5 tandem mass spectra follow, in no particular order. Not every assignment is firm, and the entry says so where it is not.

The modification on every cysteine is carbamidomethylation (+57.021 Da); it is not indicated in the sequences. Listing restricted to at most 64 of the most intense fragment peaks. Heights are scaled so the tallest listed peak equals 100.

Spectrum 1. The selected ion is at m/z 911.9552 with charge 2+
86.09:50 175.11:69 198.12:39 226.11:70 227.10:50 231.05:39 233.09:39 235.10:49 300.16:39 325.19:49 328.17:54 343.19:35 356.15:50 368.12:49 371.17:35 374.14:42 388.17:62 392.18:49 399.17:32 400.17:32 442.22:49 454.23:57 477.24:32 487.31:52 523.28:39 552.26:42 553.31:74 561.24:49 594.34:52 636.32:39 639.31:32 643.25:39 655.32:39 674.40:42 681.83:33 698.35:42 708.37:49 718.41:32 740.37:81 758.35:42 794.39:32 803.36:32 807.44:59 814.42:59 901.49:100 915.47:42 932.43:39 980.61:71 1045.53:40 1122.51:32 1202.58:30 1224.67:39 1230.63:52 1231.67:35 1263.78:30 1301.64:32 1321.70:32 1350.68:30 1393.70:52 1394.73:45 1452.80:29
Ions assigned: nothing assigned
Proposed peptides: unidentified

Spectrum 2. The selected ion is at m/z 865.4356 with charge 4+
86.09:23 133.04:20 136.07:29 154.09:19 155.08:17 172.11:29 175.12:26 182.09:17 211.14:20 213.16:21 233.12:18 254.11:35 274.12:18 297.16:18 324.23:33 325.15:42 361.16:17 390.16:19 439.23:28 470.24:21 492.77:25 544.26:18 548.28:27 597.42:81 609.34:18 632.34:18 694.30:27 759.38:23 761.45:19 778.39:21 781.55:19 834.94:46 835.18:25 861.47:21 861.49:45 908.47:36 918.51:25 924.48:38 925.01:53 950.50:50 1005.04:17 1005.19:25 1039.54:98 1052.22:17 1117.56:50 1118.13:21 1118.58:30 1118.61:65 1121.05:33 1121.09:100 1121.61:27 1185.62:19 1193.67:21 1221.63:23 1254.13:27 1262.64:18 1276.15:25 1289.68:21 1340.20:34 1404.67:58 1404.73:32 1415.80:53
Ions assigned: nothing assigned
Proposed peptides: unassigned

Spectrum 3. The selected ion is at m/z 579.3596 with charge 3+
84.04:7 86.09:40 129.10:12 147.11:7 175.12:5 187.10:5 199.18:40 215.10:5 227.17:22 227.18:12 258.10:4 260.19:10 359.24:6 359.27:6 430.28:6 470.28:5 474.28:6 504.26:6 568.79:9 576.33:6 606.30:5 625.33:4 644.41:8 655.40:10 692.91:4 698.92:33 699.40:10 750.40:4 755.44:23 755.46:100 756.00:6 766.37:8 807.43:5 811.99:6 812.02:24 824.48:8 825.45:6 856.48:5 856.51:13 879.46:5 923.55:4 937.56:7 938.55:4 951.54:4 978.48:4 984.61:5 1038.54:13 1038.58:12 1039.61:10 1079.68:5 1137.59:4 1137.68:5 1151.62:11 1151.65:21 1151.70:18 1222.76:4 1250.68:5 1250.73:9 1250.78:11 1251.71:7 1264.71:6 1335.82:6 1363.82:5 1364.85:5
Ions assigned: 147.11 y1, 199.18 a2, 227.18 b2, 260.19 y2, 359.27 y3, 474.28 y4, 655.40 y11²⁺, 698.92 y12²⁺, 755.46 y13²⁺, 811.99 y14²⁺
Proposed peptides:
* ILISLRPQELVDVIK - strong
Modified residues: none
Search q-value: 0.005
Protein match: Inositol 1,4,5-trisphosphate-gated calcium channel ITPR3 (ITPR3, Q14573)

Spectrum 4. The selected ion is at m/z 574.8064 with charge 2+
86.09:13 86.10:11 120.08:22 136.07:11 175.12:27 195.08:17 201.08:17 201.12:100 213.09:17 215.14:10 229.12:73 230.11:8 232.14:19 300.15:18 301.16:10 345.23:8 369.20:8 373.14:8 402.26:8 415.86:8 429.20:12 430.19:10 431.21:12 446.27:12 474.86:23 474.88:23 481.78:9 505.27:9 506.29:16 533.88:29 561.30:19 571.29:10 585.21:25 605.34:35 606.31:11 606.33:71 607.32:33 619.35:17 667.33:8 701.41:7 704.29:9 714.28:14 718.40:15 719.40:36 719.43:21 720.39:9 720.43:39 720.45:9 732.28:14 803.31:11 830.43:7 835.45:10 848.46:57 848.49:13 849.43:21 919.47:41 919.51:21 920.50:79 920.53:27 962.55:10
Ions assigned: nothing assigned
Proposed peptides: unassigned

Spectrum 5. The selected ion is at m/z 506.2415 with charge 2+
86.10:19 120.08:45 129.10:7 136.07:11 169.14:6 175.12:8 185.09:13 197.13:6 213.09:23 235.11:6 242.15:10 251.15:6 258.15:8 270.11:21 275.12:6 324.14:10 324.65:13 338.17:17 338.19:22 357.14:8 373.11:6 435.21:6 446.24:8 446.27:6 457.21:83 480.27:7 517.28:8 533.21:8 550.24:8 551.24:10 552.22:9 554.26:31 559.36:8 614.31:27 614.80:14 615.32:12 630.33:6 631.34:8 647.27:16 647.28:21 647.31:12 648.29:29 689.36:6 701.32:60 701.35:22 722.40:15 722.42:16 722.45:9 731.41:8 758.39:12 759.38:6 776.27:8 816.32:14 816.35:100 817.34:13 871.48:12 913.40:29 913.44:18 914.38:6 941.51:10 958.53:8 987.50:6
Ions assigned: nothing assigned
Proposed peptides: no confident match

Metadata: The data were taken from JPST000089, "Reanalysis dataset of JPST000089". Derived from Homo sapiens. Digest: trypsin. Run on TripleTOF 5600.